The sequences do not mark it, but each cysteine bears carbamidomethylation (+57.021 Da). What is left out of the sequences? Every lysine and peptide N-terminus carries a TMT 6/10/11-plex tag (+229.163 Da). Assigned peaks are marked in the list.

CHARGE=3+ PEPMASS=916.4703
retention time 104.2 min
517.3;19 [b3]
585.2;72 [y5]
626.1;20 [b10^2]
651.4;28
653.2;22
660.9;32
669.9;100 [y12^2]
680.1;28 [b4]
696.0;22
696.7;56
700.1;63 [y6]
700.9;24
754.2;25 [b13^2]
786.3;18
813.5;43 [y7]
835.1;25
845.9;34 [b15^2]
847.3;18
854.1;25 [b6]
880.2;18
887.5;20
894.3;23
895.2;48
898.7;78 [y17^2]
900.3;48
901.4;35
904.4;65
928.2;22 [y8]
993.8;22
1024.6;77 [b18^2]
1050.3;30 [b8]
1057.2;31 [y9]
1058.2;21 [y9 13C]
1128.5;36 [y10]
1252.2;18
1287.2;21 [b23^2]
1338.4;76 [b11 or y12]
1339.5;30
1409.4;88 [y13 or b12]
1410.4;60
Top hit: SSLYSSPVNSSAPLAEDIDPELAR
Confidence: 0.99
PTMs: only the fixed ones; Formula: C116[13C]4H192N29[15N]O43; Calculated monoisotopic mass: 2746.3864 Da; Error: +1.0 ppm; Bond coverage: 15 of 23; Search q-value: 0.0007; Taxon: Homo sapiens; Observed mass: 2746.389 Da; Specificity: one end was not made by the enzyme

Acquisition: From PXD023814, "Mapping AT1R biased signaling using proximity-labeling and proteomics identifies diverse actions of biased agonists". organism=Homo sapiens. Conditions of this sample: material: cells (streptavidin-enriched proximity-labeled proteins); genotype: doxycycline-inducible AT1R-APEX overexpression; extract: biotin-streptavidin enrichment; method: TMT multiplexed labeling, Orbitrap. Proteins were subjected to digestion with trypsin. Fragmentation was done with CID. Fragment m/z values are accurate only to about 0.5.